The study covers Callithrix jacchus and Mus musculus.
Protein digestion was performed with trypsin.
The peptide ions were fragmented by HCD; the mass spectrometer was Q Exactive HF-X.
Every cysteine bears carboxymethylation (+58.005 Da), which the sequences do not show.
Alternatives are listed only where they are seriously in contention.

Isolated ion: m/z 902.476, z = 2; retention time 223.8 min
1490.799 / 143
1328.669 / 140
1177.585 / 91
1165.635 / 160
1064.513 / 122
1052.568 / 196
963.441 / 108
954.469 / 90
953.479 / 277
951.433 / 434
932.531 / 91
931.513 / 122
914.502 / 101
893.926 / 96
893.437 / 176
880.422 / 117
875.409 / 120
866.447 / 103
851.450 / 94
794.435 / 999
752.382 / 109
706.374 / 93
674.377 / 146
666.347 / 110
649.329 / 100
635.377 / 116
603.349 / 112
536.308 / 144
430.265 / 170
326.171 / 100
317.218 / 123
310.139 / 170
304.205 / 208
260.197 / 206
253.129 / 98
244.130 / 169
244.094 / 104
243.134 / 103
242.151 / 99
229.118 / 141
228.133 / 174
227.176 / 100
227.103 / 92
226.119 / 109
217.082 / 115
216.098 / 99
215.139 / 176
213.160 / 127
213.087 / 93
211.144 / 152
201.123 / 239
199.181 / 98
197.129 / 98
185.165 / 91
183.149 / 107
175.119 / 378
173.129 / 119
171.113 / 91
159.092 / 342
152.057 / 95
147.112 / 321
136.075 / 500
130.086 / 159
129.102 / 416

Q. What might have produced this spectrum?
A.
  TDPPDLLVSTVYQDIK (99%)

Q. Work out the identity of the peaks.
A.
| m/z | ion |
|---|---|
| 129.10 | y1-18 |
| 130.09 | y1-17 |
| 136.08 | immonium Y |
| 147.11 | y1 |
| 217.08 | b2 |
| 260.20 | y2 |
| 310.14 | DPP internal |
| 326.17 | PDL internal |
| 536.31 | PPDLL internal |
| 635.38 | PPDLLV internal |
| 649.33 | y5-17 |
| 666.35 | y5 |
| 752.38 | b7 |
| 794.44 | y14^2 |
| 851.45 | b8 |
| 866.45 | y7 |
| 953.48 | y8 |
| 1052.57 | y9 |
| 1165.64 | y10 |
| 1490.80 | y13 |